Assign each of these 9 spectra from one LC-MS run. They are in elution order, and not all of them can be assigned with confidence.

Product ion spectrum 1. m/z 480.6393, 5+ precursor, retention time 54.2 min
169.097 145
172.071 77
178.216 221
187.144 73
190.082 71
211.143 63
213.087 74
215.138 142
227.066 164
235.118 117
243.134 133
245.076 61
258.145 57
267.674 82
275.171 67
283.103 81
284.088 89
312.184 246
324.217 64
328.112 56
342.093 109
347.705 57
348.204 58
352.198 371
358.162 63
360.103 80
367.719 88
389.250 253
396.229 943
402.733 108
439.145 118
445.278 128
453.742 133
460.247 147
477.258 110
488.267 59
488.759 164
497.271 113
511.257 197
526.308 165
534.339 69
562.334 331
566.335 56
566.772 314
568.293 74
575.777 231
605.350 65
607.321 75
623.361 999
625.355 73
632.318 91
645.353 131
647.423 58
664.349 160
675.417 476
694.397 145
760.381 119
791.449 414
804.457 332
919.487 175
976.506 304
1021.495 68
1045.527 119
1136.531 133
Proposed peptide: TLHPLLEDGC[Carbamidomethyl]IEDDPAPHK[GG]K (very likely); TLHPLLEDGC[Carbamidomethyl]IEDDPAPHKK[GG] (long shot)
Calculated monoisotopic mass: 2398.1587 Da
Ion assignments for the first candidate: 169.097 (internal-PA), 187.144 (a2), 211.143 (internal-PL), 213.087 (internal-DP), 215.138 (b2), 227.066 (internal-ED-H2O), 235.118 (internal-HP), 243.134 (internal-LE), 245.076 (internal-ED), 312.184 (y4++), 328.112 (internal-DDP), 342.093 (internal-EDD-H2O), 347.705 (y5++), 348.204 (internal-LHP), 352.198 (b3), 358.162 (internal-LED), 360.103 (internal-EDD), 389.250 (y2), 396.229 (y6++), 402.733 (b7++), 453.742 (y7++), 460.247 (b8++), 477.258 (internal-PHK[GG]), 488.759 (b9++), 511.257 (y8++), 526.308 (y3), 534.339 (a5), 562.334 (b5), 566.772 (y9-H2O++), 568.293 (internal-PLLED), 575.777 (y9++), 605.350 (y4-H2O), 623.361 (y4), 632.318 (y10++), 647.423 (a6), 675.417 (b6), 694.397 (y5), 791.449 (y6), 804.457 (b7), 919.487 (b8), 976.506 (b9), 1021.495 (y8), 1136.531 (b10)

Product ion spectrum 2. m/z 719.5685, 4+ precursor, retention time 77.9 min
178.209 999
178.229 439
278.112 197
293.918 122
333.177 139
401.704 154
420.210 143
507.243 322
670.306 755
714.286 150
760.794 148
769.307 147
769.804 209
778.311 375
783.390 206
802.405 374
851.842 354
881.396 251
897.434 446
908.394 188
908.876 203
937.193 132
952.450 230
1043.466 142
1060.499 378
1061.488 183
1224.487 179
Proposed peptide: NEK[GG]C[Carbamidomethyl]HDYYTTEFLYNLYSSEGK (very likely)
Calculated monoisotopic mass: 2874.2443 Da
Ion assignments: 278.112 (internal-YN), 333.177 (y3), 420.210 (y4), 507.243 (y5), 670.306 (y6), 769.307 (b11-H2O++), 769.804 (b11-NH3++), 778.311 (b11++), 783.390 (y7), 851.842 (b12++), 897.434 (y8), 908.394 (b13++), 1043.466 (y9-NH3), 1060.499 (y9), 1224.487 (b8)

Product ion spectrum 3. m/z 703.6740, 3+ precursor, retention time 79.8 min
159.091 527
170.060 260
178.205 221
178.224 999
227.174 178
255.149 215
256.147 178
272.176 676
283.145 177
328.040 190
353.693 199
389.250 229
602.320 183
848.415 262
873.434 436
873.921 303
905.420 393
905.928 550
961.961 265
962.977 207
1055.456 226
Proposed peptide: WLDMLNNWDKWM[Oxidation]AK[GG]K (long shot); WLDM[Oxidation]LNNWDKWMAK[GG]K (long shot); WLDM[Oxidation]LNNWDKWMAKK[GG] (long shot)
Ion assignments for the first candidate: 159.091 (W immonium), 272.176 (a2), 389.250 (y2), 905.420 (y13++), 905.928 (y13++ iso1), 961.961 (y14++), 1055.456 (b8-H2O)

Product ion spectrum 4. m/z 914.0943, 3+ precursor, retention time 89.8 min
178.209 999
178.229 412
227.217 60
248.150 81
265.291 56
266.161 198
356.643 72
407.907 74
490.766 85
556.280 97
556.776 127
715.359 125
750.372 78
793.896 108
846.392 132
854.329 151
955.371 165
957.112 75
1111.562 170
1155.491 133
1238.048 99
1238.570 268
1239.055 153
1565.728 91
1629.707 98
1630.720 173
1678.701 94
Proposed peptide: HKPFVSHFMPVMFSLTWDM[Oxidation]AC[Carbamidomethyl]R (very likely)
Calculated monoisotopic mass: 2739.2582 Da
Ion assignments: 248.150 (b2-H2O), 266.161 (b2), 490.766 (b8++), 556.280 (b9++), 715.359 (internal-PFVSHF), 854.329 (y6), 955.371 (y7), 1111.562 (b9), 1155.491 (y9), 1238.048 (y20++), 1565.728 (y13-CH4SO), 1629.707 (y13), 1630.720 (y13 iso1)

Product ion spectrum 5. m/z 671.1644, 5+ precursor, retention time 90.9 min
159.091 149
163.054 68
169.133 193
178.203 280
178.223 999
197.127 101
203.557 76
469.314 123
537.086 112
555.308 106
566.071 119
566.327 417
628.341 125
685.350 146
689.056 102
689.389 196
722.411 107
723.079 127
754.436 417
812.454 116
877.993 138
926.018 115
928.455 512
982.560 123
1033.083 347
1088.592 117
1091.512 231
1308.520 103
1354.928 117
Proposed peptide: KQDLEAWGYPVTLQVYHGLLSFTVHPKPK (very likely)
Calculated monoisotopic mass: 3350.7816 Da
Ion assignments: 159.091 (W immonium), 169.133 (internal-PV-CO), 197.127 (internal-PV), 469.314 (y4), 685.350 (b6), 689.056 (y18+++), 689.389 (y18+++ iso1), 722.411 (y13-NH3++), 754.436 (y20+++), 812.454 (y14++), 926.018 (y16++), 928.455 (b8), 982.560 (y17++), 1033.083 (y18++), 1091.512 (b9)

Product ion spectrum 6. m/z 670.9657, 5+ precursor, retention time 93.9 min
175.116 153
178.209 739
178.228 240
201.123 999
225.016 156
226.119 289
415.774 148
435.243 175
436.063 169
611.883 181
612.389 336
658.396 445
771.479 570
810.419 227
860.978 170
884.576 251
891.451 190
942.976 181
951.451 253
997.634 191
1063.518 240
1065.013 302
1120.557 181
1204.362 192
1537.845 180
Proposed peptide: DLDELSRYPEDKITPENLPQILLQLK[GG]R (very likely)
Calculated monoisotopic mass: 3349.7882 Da
Ion assignments: 175.116 (y1), 201.123 (a2), 226.119 (internal-PQ), 611.883 (y9++), 658.396 (y4), 771.479 (y5), 884.576 (y6), 951.451 (b16++), 997.634 (y7), 1065.013 (b18++)

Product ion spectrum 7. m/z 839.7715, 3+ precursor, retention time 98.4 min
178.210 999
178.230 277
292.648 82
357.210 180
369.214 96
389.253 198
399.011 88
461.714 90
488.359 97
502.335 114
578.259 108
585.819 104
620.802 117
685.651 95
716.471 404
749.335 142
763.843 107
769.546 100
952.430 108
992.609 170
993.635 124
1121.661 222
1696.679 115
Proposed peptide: YSFHDVKDYIQEYLTLLK[GG]K (very likely)
Calculated monoisotopic mass: 2516.2951 Da
Ion assignments: 389.253 (y2), 502.335 (y3), 578.259 (b9++), 716.471 (y5), 749.335 (b6), 992.609 (y7), 1121.661 (y8)

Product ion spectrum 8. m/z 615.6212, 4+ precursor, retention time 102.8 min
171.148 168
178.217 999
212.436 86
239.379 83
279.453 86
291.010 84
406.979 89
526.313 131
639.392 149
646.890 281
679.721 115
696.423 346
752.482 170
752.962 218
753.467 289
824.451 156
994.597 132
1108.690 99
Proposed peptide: VVGDLLSGTILVGQLELIIK[GG]HK (very likely)
Calculated monoisotopic mass: 2458.4523 Da
Ion assignments: 171.148 (a2), 526.313 (y3), 639.392 (y4), 646.890 (y10++), 696.423 (y11++), 752.482 (y5), 752.962 (y12++), 753.467 (y12++ iso1), 824.451 (b9-H2O), 994.597 (y7)

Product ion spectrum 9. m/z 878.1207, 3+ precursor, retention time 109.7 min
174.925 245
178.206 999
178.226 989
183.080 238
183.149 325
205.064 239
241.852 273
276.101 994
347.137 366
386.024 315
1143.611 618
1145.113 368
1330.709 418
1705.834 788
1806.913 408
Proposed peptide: GM[Oxidation]AAPIIGVTPMFAVC[Carbamidomethyl]FFGFGLGKK (very likely)
Calculated monoisotopic mass: 2631.3416 Da
Ion assignments: 205.064 (b2), 276.101 (b3), 347.137 (b4), 1143.611 (y21++), 1330.709 (y12), 1705.834 (y15), 1806.913 (y16)

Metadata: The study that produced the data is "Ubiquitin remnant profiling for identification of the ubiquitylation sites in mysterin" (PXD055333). The sample originates from Homo sapiens. The sample: strain: HEK293T; material: cells; genotype: mysterin RING finger and RZ finger mutant (H4014N/H4509A) overexpression; extract: K-ε-GG ubiquitin remnant peptide enrichment. Peptides were generated by digestion with trypsin. Instrument: Orbitrap Fusion Lumos, HCD.